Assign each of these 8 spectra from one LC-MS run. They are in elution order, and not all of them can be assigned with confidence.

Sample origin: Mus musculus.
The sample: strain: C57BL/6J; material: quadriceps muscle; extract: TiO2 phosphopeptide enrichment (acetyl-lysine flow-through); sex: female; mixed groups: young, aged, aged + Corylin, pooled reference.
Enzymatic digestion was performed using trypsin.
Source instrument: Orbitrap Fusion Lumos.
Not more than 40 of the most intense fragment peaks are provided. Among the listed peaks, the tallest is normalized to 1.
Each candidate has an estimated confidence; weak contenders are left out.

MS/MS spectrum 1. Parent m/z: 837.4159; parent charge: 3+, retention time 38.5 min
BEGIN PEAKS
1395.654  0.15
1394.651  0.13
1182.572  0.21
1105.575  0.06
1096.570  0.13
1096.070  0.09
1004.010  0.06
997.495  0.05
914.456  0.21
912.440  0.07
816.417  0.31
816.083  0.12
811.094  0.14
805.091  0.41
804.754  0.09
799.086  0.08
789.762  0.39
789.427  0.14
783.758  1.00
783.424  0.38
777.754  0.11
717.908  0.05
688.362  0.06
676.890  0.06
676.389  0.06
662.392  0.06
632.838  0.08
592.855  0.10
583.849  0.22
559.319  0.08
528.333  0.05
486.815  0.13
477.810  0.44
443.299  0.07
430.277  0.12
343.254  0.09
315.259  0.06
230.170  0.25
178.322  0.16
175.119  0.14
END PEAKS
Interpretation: [TMT6plex]-LGQK[TMT6plex]S[Phospho]PDANM[Oxidation]PEEEGVVR
Confidence: 99%
Fragment annotation:
BEGIN PEAKS
1395.654  0.15 y13-CH4SO isotope
1394.651  0.13 y13-CH4SO
1182.572  0.21 y11-CH4SO
1105.575  0.06 n/a
1096.570  0.13 n/a
1096.070  0.09 n/a
1004.010  0.06 n/a
997.495  0.05 y9-CH4SO
914.456  0.21 y8
912.440  0.07 n/a
816.417  0.31 parent-CH4SO 3+ isotope
816.083  0.12 parent-CH4SO 3+
811.094  0.14 n/a
805.091  0.41 n/a
804.754  0.09 parent-H3PO4 3+
799.086  0.08 n/a
789.762  0.39 n/a
789.427  0.14 n/a
783.758  1.00 n/a
783.424  0.38 n/a
777.754  0.11 n/a
717.908  0.05 n/a
688.362  0.06 y6
676.890  0.06 b9-H3PO4 2+ isotope
676.389  0.06 b9-H3PO4 2+
662.392  0.06 n/a
632.838  0.08 b7 2+
592.855  0.10 n/a
583.849  0.22 b7-H3PO4 2+
559.319  0.08 y5
528.333  0.05 b3
486.815  0.13 n/a
477.810  0.44 b5-H3PO4 2+
443.299  0.07 b4 2+
430.277  0.12 y4
343.254  0.09 b1
315.259  0.06 a1
230.170  0.25 whole tag
178.322  0.16 n/a
175.119  0.14 y1
END PEAKS

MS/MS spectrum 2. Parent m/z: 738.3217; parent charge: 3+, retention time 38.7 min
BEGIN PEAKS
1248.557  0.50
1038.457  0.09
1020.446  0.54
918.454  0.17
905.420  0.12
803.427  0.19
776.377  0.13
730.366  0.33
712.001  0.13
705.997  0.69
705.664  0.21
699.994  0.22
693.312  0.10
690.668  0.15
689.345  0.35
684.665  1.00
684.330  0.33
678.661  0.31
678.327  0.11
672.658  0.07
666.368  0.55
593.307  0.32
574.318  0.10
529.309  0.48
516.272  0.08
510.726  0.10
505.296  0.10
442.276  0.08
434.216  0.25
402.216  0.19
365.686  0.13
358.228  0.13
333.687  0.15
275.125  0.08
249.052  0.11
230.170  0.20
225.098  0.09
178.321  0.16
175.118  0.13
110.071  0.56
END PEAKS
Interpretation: [TMT6plex]-GAFS[Phospho]DSEDIDHHSLM[Oxidation]AR
Confidence: 75%
Other candidates: [TMT6plex]-GAFSDS[Phospho]EDIDHHSLM[Oxidation]AR (25%)
Too few site-determining ions to place the modification firmly.
Fragment annotation for the first candidate:
BEGIN PEAKS
1248.557  0.50 b10-H3PO4
1038.457  0.09 n/a
1020.446  0.54 b8-H3PO4
918.454  0.17 y8-CH4SO
905.420  0.12 b7-H3PO4
803.427  0.19 y7-CH4SO
776.377  0.13 b6-H3PO4
730.366  0.33 y6
712.001  0.13 n/a
705.997  0.69 n/a
705.664  0.21 parent-H3PO4 3+
699.994  0.22 n/a
693.312  0.10 b11-H3PO4 2+
690.668  0.15 n/a
689.345  0.35 b5-H3PO4
684.665  1.00 n/a
684.330  0.33 n/a
678.661  0.31 n/a
678.327  0.11 n/a
672.658  0.07 n/a
666.368  0.55 y6-CH4SO
593.307  0.32 y5
574.318  0.10 b4-H3PO4
529.309  0.48 y5-CH4SO
516.272  0.08 n/a
510.726  0.10 n/a
505.296  0.10 b3
442.276  0.08 y4-CH4SO
434.216  0.25 y7 2+
402.216  0.19 y7-CH4SO 2+
365.686  0.13 y6 2+
358.228  0.13 b2
333.687  0.15 y6-CH4SO 2+
275.125  0.08 int HH
249.052  0.11 n/a
230.170  0.20 whole tag
225.098  0.09 int HS
178.321  0.16 n/a
175.118  0.13 y1
110.071  0.56 H immonium
END PEAKS

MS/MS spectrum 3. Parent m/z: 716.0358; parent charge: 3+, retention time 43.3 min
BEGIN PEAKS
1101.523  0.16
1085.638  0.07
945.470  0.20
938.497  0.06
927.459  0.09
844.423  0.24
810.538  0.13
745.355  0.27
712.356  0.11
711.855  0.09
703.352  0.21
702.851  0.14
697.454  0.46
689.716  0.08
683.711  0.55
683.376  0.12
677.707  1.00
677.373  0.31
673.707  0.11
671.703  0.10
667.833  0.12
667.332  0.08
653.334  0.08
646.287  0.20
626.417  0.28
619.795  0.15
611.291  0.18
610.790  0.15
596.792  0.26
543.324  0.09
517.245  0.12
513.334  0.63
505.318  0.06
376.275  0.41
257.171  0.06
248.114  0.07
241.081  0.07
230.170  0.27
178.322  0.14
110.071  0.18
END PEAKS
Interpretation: [TMT6plex]-GDDEVVTSS[Phospho]HLAIHK[TMT6plex]
Confidence: 65%
Other candidates: [TMT6plex]-GDDEVVTS[Phospho]SHLAIHK[TMT6plex] (30%)
Too few site-determining ions to place the modification firmly.
Fragment annotation for the first candidate:
BEGIN PEAKS
1101.523  0.16 b9-H3PO4
1085.638  0.07 n/a
945.470  0.20 b7
938.497  0.06 n/a
927.459  0.09 b7-H2O
844.423  0.24 b6
810.538  0.13 y5
745.355  0.27 b5
712.356  0.11 b12-H3PO4 2+ isotope
711.855  0.09 b12-H3PO4 2+
703.352  0.21 n/a
702.851  0.14 n/a
697.454  0.46 y4
689.716  0.08 n/a
683.711  0.55 n/a
683.376  0.12 parent-H3PO4 3+
677.707  1.00 n/a
677.373  0.31 n/a
673.707  0.11 n/a
671.703  0.10 n/a
667.833  0.12 n/a
667.332  0.08 n/a
653.334  0.08 n/a
646.287  0.20 b4
626.417  0.28 y3
619.795  0.15 b10-H3PO4 2+
611.291  0.18 n/a
610.790  0.15 n/a
596.792  0.26 n/a
543.324  0.09 n/a
517.245  0.12 b3
513.334  0.63 y2
505.318  0.06 n/a
376.275  0.41 y1
257.171  0.06 y2 2+
248.114  0.07 n/a
241.081  0.07 n/a
230.170  0.27 whole tag
178.322  0.14 n/a
110.071  0.18 H immonium
END PEAKS

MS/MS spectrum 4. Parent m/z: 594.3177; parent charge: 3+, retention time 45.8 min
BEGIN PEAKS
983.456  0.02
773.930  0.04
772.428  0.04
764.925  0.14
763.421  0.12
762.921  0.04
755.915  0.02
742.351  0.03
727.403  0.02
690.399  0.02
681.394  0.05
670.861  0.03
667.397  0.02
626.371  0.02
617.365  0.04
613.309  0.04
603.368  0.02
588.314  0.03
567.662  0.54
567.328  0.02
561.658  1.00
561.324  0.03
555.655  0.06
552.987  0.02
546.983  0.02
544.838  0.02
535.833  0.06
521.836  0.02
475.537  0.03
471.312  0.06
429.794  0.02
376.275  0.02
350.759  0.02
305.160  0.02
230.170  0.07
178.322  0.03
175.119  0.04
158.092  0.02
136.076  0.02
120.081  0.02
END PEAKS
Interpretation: [TMT6plex]-LK[TMT6plex]TGT[Phospho]EYQFR
Confidence: 95%
Fragment annotation:
BEGIN PEAKS
983.456  0.02 y8-H3PO4
773.930  0.04 n/a
772.428  0.04 n/a
764.925  0.14 n/a
763.421  0.12 n/a
762.921  0.04 n/a
755.915  0.02 n/a
742.351  0.03 y5
727.403  0.02 n/a
690.399  0.02 n/a
681.394  0.05 b8-H3PO4 2+
670.861  0.03 y9-H3PO4 2+
667.397  0.02 n/a
626.371  0.02 n/a
617.365  0.04 b7-H3PO4 2+
613.309  0.04 y4
603.368  0.02 n/a
588.314  0.03 parent-H2O 3+
567.662  0.54 n/a
567.328  0.02 n/a
561.658  1.00 parent-H3PO4 3+
561.324  0.03 n/a
555.655  0.06 n/a
552.987  0.02 n/a
546.983  0.02 n/a
544.838  0.02 n/a
535.833  0.06 b6-H3PO4 2+
521.836  0.02 n/a
475.537  0.03 n/a
471.312  0.06 b5-H3PO4 2+
429.794  0.02 b4 2+
376.275  0.02 n/a
350.759  0.02 b2 2+
305.160  0.02 y2-NH3
230.170  0.07 whole tag
178.322  0.03 n/a
175.119  0.04 y1
158.092  0.02 y1-NH3
136.076  0.02 Y immonium
120.081  0.02 F immonium
END PEAKS

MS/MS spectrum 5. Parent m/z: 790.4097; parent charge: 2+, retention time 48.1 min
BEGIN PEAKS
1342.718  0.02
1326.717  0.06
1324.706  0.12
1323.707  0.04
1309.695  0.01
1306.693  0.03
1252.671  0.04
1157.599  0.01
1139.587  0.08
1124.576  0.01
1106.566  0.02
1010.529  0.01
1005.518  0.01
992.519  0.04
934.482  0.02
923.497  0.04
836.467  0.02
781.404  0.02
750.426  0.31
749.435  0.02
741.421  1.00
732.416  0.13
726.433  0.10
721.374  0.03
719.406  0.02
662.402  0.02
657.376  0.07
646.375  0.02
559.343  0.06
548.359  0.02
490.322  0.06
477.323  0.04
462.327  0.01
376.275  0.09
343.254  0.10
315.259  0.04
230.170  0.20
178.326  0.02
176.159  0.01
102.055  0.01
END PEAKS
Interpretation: [TMT6plex]-LFS[Phospho]SSSNATK[TMT6plex]
Confidence: 99%
Fragment annotation:
BEGIN PEAKS
1342.718  0.02 n/a
1326.717  0.06 n/a
1324.706  0.12 n/a
1323.707  0.04 n/a
1309.695  0.01 n/a
1306.693  0.03 n/a
1252.671  0.04 n/a
1157.599  0.01 n/a
1139.587  0.08 y9-H3PO4
1124.576  0.01 n/a
1106.566  0.02 b9-H3PO4
1010.529  0.01 n/a
1005.518  0.01 b8-H3PO4
992.519  0.04 y8-H3PO4
934.482  0.02 b7-H3PO4
923.497  0.04 y7
836.467  0.02 y6
781.404  0.02 parent-H2O 2+
750.426  0.31 n/a
749.435  0.02 y5
741.421  1.00 parent-H3PO4 2+
732.416  0.13 n/a
726.433  0.10 n/a
721.374  0.03 n/a
719.406  0.02 n/a
662.402  0.02 y4
657.376  0.07 n/a
646.375  0.02 b4-H3PO4
559.343  0.06 b3-H3PO4
548.359  0.02 y3
490.322  0.06 b2
477.323  0.04 y2
462.327  0.01 a2
376.275  0.09 y1
343.254  0.10 b1
315.259  0.04 a1
230.170  0.20 whole tag
178.326  0.02 n/a
176.159  0.01 n/a
102.055  0.01 n/a
END PEAKS

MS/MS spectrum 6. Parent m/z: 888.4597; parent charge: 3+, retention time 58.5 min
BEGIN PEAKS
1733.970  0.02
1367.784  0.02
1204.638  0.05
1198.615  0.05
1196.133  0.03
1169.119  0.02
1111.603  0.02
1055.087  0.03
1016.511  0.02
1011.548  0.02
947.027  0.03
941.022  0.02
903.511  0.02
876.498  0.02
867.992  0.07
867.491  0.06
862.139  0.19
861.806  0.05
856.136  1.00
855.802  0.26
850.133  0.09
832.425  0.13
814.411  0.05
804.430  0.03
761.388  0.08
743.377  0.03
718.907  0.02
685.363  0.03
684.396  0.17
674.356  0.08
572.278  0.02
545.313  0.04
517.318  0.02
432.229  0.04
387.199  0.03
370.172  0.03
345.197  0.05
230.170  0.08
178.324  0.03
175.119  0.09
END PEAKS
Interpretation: [TMT6plex]-DSLESAPSLS[Phospho]PVK[TMT6plex]ELNAPDR
Confidence: 99%
Fragment annotation:
BEGIN PEAKS
1733.970  0.02 y14-H3PO4
1367.784  0.02 y10
1204.638  0.05 n/a
1198.615  0.05 b10-H3PO4
1196.133  0.03 b19-H3PO4 2+
1169.119  0.02 n/a
1111.603  0.02 n/a
1055.087  0.03 n/a
1016.511  0.02 b8
1011.548  0.02 n/a
947.027  0.03 n/a
941.022  0.02 b14-H3PO4 2+
903.511  0.02 n/a
876.498  0.02 b13-H3PO4 2+
867.992  0.07 y14-H3PO4 2+ isotope
867.491  0.06 y14-H3PO4 2+
862.139  0.19 n/a
861.806  0.05 n/a
856.136  1.00 n/a
855.802  0.26 parent-H3PO4 3+
850.133  0.09 n/a
832.425  0.13 b6
814.411  0.05 y7
804.430  0.03 a6
761.388  0.08 b5
743.377  0.03 b5-H2O
718.907  0.02 y11-H3PO4 2+
685.363  0.03 y6
684.396  0.17 y10 2+
674.356  0.08 b4
572.278  0.02 y5
545.313  0.04 b3
517.318  0.02 a3
432.229  0.04 b2
387.199  0.03 y3
370.172  0.03 y3-NH3
345.197  0.05 b1
230.170  0.08 whole tag
178.324  0.03 n/a
175.119  0.09 y1
END PEAKS

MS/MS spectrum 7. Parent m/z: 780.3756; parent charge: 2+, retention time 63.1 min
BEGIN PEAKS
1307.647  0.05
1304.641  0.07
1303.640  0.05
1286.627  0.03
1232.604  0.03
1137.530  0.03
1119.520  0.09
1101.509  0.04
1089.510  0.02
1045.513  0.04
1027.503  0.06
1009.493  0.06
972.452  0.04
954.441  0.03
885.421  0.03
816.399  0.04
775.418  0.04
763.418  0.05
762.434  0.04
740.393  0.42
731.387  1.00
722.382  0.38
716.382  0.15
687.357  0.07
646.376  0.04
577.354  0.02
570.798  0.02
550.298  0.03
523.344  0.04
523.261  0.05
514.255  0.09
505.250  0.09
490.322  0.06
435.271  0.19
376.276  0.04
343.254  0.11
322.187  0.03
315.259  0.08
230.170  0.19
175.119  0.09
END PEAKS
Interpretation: [TMT6plex]-IFSS[Phospho]EHDIFR
Confidence: 98%
Fragment annotation:
BEGIN PEAKS
1307.647  0.05 n/a
1304.641  0.07 n/a
1303.640  0.05 n/a
1286.627  0.03 n/a
1232.604  0.03 n/a
1137.530  0.03 n/a
1119.520  0.09 y9-H3PO4
1101.509  0.04 n/a
1089.510  0.02 n/a
1045.513  0.04 n/a
1027.503  0.06 b7-H3PO4
1009.493  0.06 n/a
972.452  0.04 y8-H3PO4
954.441  0.03 n/a
885.421  0.03 y7-H3PO4
816.399  0.04 y6
775.418  0.04 b5-H3PO4
763.418  0.05 n/a
762.434  0.04 n/a
740.393  0.42 n/a
731.387  1.00 parent-H3PO4 2+
722.382  0.38 n/a
716.382  0.15 n/a
687.357  0.07 y5
646.376  0.04 b4-H3PO4
577.354  0.02 b3
570.798  0.02 b8-H3PO4 2+
550.298  0.03 y4
523.344  0.04 n/a
523.261  0.05 n/a
514.255  0.09 b7-H3PO4 2+
505.250  0.09 n/a
490.322  0.06 b2
435.271  0.19 y3
376.276  0.04 n/a
343.254  0.11 b1
322.187  0.03 y2
315.259  0.08 a1
230.170  0.19 whole tag
175.119  0.09 y1
END PEAKS

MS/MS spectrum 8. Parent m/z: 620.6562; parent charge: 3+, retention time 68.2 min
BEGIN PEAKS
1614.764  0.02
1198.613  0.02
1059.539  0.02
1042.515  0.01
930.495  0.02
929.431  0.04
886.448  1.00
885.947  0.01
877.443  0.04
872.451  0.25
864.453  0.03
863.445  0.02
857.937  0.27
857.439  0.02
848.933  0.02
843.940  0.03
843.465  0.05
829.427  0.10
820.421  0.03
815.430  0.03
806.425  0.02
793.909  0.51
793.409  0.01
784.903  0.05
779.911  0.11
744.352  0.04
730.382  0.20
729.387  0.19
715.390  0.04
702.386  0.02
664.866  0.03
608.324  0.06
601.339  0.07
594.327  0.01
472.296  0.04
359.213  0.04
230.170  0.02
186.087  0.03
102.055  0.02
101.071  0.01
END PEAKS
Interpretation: [TMT6plex]-EITM[Oxidation]VEQQIS[Phospho]K[TMT6plex]
Confidence: 40%
Other candidates: [TMT6plex]-EIT[Phospho]M[Oxidation]VEQQISK[TMT6plex] (20%)
Too few site-determining ions to place the modification firmly.
Fragment annotation for the first candidate:
BEGIN PEAKS
1614.764  0.02 n/a
1198.613  0.02 n/a
1059.539  0.02 b7-NH3
1042.515  0.01 n/a
930.495  0.02 b6-H2O
929.431  0.04 n/a
886.448  1.00 n/a
885.947  0.01 n/a
877.443  0.04 n/a
872.451  0.25 n/a
864.453  0.03 n/a
863.445  0.02 n/a
857.937  0.27 n/a
857.439  0.02 n/a
848.933  0.02 n/a
843.940  0.03 n/a
843.465  0.05 n/a
829.427  0.10 n/a
820.421  0.03 n/a
815.430  0.03 n/a
806.425  0.02 n/a
793.909  0.51 n/a
793.409  0.01 n/a
784.903  0.05 n/a
779.911  0.11 n/a
744.352  0.04 n/a
730.382  0.20 n/a
729.387  0.19 n/a
715.390  0.04 n/a
702.386  0.02 y10-H3PO4 2+
664.866  0.03 n/a
608.324  0.06 n/a
601.339  0.07 n/a
594.327  0.01 n/a
472.296  0.04 b2
359.213  0.04 b1
230.170  0.02 whole tag
186.087  0.03 n/a
102.055  0.02 E immonium
101.071  0.01 Q immonium
END PEAKS